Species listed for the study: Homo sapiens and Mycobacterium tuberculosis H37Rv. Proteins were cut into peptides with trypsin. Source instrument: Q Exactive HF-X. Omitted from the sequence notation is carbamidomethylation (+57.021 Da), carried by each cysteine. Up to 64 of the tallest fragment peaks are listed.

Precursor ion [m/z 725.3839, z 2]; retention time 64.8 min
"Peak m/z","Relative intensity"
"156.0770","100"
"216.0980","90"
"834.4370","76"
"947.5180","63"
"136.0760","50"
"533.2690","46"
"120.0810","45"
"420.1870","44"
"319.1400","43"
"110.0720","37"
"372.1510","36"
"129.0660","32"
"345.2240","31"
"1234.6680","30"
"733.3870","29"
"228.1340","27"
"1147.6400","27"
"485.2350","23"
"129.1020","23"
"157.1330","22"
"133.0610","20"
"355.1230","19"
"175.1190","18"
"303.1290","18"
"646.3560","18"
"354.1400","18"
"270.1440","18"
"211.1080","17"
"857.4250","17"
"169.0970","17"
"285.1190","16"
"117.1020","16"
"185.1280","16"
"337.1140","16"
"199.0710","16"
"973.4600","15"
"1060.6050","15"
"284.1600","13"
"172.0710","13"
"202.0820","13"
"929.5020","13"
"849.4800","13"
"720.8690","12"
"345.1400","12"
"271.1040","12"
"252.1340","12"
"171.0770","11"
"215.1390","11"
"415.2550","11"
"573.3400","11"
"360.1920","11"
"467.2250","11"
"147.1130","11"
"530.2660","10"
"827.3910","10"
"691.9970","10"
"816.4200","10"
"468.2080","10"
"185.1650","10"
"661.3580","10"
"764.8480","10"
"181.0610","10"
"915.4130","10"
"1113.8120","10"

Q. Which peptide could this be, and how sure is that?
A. TNSSLLTSILTYH, confident

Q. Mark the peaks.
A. 110.0720 (H immonium), 136.0760 (Y immonium), 156.0770 (y1), 199.0710 (b2-NH3), 202.0820 (internal NS), 215.1390 (internal LT), 216.0980 (b2), 285.1190 (b3-H2O), 303.1290 (b3), 319.1400 (y2), 372.1510 (b4-H2O), 415.2550 (internal SLLT), 420.1870 (y3), 485.2350 (b5-H2O), 533.2690 (y4), 646.3560 (y5), 733.3870 (y6), 816.4200 (y7-H2O), 834.4370 (y7), 929.5020 (y8-H2O), 947.5180 (y8), 1060.6050 (y9), 1147.6400 (y10), 1234.6680 (y11)

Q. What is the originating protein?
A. Immunogenic protein MPT70 (mpt70, P9WNF5, Mycobacterium tuberculosis), residues 119 to 131.

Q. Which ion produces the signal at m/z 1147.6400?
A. m/z 1147.6400 is y10: the last 10 residues (SLLTSILTYH), charge 1+.

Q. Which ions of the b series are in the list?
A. b2 and b3.